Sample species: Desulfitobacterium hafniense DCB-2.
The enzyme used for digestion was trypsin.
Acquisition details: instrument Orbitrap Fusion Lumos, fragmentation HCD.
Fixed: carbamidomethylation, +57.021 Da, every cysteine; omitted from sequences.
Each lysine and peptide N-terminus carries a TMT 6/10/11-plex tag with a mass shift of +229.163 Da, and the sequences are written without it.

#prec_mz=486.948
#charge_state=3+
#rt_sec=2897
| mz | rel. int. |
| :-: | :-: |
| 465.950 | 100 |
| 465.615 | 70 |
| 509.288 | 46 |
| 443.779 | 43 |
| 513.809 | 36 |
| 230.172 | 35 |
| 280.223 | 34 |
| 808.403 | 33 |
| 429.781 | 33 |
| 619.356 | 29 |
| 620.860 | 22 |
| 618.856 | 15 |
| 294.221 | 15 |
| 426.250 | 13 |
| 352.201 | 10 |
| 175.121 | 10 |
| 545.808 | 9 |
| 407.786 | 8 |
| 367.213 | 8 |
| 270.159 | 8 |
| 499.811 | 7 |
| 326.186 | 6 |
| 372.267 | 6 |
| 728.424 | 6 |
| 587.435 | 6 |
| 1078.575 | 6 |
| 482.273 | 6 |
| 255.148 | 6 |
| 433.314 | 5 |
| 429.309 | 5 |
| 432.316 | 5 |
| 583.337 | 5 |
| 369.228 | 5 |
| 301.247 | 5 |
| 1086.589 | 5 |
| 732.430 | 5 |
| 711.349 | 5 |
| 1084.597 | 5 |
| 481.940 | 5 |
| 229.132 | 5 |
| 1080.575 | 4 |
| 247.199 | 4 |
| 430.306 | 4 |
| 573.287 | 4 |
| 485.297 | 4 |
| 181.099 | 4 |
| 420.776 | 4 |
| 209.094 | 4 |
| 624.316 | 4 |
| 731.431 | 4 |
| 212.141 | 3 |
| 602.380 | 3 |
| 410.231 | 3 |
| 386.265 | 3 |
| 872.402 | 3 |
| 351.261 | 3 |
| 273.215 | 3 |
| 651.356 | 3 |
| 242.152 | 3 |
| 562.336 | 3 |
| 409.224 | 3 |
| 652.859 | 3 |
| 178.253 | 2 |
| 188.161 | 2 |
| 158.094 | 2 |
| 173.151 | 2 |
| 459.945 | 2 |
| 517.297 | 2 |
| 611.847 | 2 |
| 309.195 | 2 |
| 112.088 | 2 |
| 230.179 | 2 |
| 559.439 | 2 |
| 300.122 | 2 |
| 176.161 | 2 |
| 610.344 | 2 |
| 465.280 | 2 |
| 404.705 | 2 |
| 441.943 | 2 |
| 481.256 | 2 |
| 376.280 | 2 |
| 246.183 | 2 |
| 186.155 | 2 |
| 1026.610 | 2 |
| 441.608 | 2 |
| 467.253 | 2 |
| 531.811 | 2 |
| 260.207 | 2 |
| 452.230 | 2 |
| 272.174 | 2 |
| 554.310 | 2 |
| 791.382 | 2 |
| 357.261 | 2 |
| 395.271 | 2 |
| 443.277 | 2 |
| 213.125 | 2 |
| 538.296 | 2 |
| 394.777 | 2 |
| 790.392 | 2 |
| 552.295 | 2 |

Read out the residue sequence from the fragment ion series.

The precursor has m/z 486.948 and charge 3+, which gives a neutral mass of 1457.822 Da.

The y ladder begins at 19.018 (water plus a proton) and is read from the C-terminus:
y1 175.121: +156.103 = R
y2 272.174: +97.053 = P
y3 369.228: +97.054 = P
y4 426.250: +57.022 = G
y5 573.287: +147.037 = M(+15.99)
y ion 872.402: +299.115 = a gap of unknown composition
Whole peptide (MH+) minus the last y ion: 586.43 = K(+229.16) with the terminal +229.16

Sequence with mass gaps: K[gap 299.115]M(ox)GPPR.

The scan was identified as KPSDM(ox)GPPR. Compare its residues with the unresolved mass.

- PSD: calculated 299.112, observed 299.115
The whole peptide comes to 1457.807 Da, against 1457.822 measured.

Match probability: 0.99
Marked peaks:
112.088 → Imm-R-NH3
158.094 → y1-NH3
175.121 → y1
230.172 → cleaved tag
255.148 → y2-NH3
272.174 → y2
294.221 → b1(2+)
352.201 → y3-NH3
369.228 → y3
386.265 → b3(2+)
409.224 → y4-NH3
426.250 → y4
443.779 → b4(2+)
465.615 → prec-CH4SO(3+)
465.950 → prec-CH4SO(3+) iso1
509.288 → y5-CH4SO
517.297 → b5(2+)
545.808 → b6(2+)
559.439 → a1
573.287 → y5
587.435 → b1
624.316 → y6-CH4SO
711.349 → y7-CH4SO
808.403 → y8-CH4SO
872.402 → y8
1026.610 → b6-CH4SO